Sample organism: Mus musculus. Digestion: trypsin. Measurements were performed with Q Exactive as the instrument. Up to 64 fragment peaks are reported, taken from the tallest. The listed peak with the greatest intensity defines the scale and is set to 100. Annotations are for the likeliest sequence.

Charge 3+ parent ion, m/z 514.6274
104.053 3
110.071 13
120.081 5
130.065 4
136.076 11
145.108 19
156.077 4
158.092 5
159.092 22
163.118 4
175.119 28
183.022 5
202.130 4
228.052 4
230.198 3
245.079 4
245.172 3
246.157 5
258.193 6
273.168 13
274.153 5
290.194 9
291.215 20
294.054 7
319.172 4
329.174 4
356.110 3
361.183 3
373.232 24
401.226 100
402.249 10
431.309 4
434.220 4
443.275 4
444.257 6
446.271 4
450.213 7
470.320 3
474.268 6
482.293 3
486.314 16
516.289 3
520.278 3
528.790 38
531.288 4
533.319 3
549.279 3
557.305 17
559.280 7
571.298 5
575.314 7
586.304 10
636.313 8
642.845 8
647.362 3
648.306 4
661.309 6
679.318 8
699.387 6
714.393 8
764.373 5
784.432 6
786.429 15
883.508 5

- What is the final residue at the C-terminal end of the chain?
  R = arginine.

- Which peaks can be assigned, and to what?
  528.790 (y8++), 175.119 (y1), 145.108 (tag ion), 786.429 (y6), 586.304 (y9++), 642.845 (y10++), 258.193 (b1), 571.298 (b8++), 158.092 (y1-NH3), 520.278 (y8-NH3++), 230.198 (a1)

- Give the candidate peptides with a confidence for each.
  [iTRAQ4plex]-IIN[Deamidated]NRPC[Carbamidomethyl]QILR
Chance of being right: 0.99
Other possibilities: none

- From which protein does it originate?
  Phospholipid-transporting ATPase IK (Atp8b3, Q6UQ17), residues 125 to 135.